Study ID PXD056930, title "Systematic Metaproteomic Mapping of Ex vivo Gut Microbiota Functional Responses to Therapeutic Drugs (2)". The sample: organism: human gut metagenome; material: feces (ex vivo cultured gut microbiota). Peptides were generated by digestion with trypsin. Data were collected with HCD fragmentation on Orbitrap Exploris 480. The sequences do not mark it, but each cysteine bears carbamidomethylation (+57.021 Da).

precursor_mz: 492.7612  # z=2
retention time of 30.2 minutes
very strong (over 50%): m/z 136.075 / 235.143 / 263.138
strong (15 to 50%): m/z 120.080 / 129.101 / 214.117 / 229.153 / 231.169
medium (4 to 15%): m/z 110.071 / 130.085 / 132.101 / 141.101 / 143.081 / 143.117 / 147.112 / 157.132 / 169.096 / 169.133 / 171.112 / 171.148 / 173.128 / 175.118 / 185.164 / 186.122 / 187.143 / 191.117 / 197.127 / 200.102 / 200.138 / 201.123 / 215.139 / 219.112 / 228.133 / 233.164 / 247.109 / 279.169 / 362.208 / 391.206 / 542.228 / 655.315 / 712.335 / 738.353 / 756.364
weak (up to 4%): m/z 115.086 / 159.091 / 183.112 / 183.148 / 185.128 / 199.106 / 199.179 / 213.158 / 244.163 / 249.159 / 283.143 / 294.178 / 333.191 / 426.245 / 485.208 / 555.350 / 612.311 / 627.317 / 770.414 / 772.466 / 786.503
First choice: AFEHGITPI
Estimated confidence: 0.80
Assigned peaks: 110.071: immonium H; 120.080: immonium F; 132.101: y1; 191.117: a2; 219.112: b2; 229.153: y2; 485.208: b4; 542.228: b5; 627.317: a6; 655.315: b6; 738.353: b7-H2O; 756.364: b7